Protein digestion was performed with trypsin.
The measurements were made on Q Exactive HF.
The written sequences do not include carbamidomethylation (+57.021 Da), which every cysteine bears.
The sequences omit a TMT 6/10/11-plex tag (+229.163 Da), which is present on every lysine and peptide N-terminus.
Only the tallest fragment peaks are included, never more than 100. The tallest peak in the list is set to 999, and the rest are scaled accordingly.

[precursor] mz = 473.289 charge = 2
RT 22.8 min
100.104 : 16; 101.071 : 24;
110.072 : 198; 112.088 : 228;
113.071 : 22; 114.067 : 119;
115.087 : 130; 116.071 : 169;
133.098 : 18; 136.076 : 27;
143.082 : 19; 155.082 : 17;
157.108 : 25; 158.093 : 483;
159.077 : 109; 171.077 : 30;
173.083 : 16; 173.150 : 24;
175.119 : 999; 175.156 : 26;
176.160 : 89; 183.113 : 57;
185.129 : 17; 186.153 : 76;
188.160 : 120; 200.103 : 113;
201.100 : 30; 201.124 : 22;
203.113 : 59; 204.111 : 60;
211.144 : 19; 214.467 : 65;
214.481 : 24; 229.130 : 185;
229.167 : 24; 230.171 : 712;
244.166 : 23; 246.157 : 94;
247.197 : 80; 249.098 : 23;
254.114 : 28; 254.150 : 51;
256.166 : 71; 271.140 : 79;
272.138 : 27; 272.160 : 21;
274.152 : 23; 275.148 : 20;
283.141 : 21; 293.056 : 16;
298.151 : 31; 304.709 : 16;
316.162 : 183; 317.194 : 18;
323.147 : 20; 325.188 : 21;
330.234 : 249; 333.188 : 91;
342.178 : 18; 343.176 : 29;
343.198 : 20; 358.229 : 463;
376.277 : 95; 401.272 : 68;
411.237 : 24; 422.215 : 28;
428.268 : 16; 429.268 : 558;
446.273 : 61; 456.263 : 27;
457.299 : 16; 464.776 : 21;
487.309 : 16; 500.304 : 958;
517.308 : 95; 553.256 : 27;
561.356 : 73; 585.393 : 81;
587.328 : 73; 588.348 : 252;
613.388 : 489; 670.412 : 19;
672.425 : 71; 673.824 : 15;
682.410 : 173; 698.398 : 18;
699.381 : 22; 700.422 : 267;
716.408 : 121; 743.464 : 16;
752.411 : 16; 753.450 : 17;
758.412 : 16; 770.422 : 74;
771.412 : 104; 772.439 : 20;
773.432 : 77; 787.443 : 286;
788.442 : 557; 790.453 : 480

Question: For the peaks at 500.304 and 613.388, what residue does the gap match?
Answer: gap=113.084; residue=leucine or isoleucine (L/I); residue mass=113.084

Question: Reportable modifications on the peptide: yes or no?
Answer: No.

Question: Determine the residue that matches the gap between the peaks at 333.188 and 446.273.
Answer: Between the peaks lies a gap of 113.085, matching leucine or isoleucine (L/I), for which the residue mass is 113.084.

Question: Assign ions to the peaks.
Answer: y1 = 175.119, b3 = 500.304, intact tag = 230.171, b2 = 429.268, b4 = 613.388, y1-NH3 = 158.093, b1 = 358.229, b5 = 700.422, y6 = 588.348, a1 = 330.234, imm(R-NH3) = 112.088, y2-NH3 = 229.130, y3-NH3 = 316.162, b5-H2O = 682.410, int(AA-CO) = 115.087, int(SA) = 159.077, y5 = 517.308, y2 = 246.157, y3 = 333.188, a4 = 585.393, int(AAL) = 256.166, a5 = 672.425, a2 = 401.272, y4 = 446.273, int(LS-H2O) = 183.113, int(ALS-H2O) = 254.150, y1-H2O = 157.108, imm(Q) = 101.071, int(LS) = 201.124, prec-NH3++ = 464.776, int(ALS) = 272.160, int(AALS) = 343.198, int(AA) = 143.082, b6-H2O = 753.450, int(AL) = 185.129

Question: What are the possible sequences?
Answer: QAALSAR (99%)

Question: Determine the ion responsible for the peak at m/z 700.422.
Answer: mz=700.422; ion=b5; description=the first 5 residues (QAALS), charge 1+

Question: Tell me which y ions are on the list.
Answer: y1, y2, y3, y4, y5 and y6.